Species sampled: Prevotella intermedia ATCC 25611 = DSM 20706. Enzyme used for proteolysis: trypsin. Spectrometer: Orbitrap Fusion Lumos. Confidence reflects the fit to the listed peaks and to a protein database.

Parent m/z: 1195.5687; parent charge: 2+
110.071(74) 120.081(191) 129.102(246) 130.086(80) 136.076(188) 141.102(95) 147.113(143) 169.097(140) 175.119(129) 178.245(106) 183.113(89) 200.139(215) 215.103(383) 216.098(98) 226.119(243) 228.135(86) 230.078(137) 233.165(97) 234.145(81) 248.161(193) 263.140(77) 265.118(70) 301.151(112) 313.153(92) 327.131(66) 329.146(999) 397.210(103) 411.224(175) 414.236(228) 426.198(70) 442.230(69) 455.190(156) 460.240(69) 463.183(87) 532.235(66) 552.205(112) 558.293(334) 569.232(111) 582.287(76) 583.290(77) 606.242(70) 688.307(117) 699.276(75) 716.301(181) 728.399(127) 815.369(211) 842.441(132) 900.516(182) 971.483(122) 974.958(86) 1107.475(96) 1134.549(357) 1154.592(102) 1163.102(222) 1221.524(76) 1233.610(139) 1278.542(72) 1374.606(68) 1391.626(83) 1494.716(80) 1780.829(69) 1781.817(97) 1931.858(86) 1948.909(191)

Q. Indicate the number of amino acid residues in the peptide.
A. 22 amino acid residues.

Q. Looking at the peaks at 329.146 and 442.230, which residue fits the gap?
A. Taking the difference yields 113.084, in agreement with leucine or isoleucine (L/I), residue mass 113.084.

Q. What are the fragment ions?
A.
| m/z | ion |
|---|---|
| 147.113 | y1 +K |
| 248.161 | y2 +T |
| 411.224 | y3 +Y |
| 558.293 | y4 +F |
| 728.399 | y6 +GI |
| 842.441 | y7 +N |
| 971.483 | y8 +E |
| 1134.549 | y9 +Y |
| 1233.610 | y10 +V |
| 1494.716 | y12 +NF |
| 1780.829 | y16 |
| 1948.909 | y18 +PA |
| 974.958 | y18^2+ |
| 215.103 | b2 +VD |
| 329.146 | b3 +N |
| 442.230 | b4 +I |
| 129.102 | y1-H2O |
| 130.086 | y1-NH3 |
| 301.151 | a3 |
| 414.236 | a4 |
| 141.102 | int. PA-CO |
| 169.097 | int. PA |
| 200.139 | int. NI-CO |
| 226.119 | int. PAG |
| 228.135 | int. NI |
| 230.078 | int. DN |
| 263.140 | int. VY |
| 265.118 | int. YT |
| 455.190 | int. PAGGGD |
| 120.081 | imm(F) |
| 136.076 | imm(Y) |
| 1781.817 | y16 isotope |

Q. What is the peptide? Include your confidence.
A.
- VDNIPAGGGDNFVYENGIFYTK, probability 99%